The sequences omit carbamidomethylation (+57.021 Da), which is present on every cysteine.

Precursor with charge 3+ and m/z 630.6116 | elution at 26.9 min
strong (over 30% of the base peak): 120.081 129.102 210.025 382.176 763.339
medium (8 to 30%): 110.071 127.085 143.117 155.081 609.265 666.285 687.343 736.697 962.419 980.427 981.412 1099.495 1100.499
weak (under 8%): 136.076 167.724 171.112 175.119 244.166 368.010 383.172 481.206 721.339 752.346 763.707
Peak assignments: 481.206: y4, 609.265: y6 +GA, 666.285: y7 +G, 763.339: y8 +P, 382.176: y8^2, 980.427: b8, 129.102: y1-H2O, 962.419: b8-H2O, 127.085: PG-CO internal, 155.081: PG internal, 120.081: Imm-F
Ranking:
- FTVRDCNSFPGGASSCK | fairly confident, 90%
Modified residues: only the fixed ones | Mass error: -3.5 ppm | Share of listed intensity explained: 65% | Backbone bonds with an ion: 5 of 16 | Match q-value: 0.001 | From protein: Ephrin type-A receptor 2 (EPHA2, P29317) | Location: 100-116 | Taxon: Homo sapiens | Measured neutral mass: 1888.813 Da | Order not fixed by the main ion series: F1-S8, G12-A13, S14-K17

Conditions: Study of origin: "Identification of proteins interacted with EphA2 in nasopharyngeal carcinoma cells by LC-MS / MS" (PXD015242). This one is from Homo sapiens. Experimental condition: strain: 5-8F nasopharyngeal carcinoma cell line; material: cell lysate; health: nasopharyngeal carcinoma; extract: anti-EphA2 co-immunoprecipitate, SDS-PAGE in-gel tryptic digest. Protease used: trypsin. Recorded with HCD fragmentation (instrument: Q Exactive).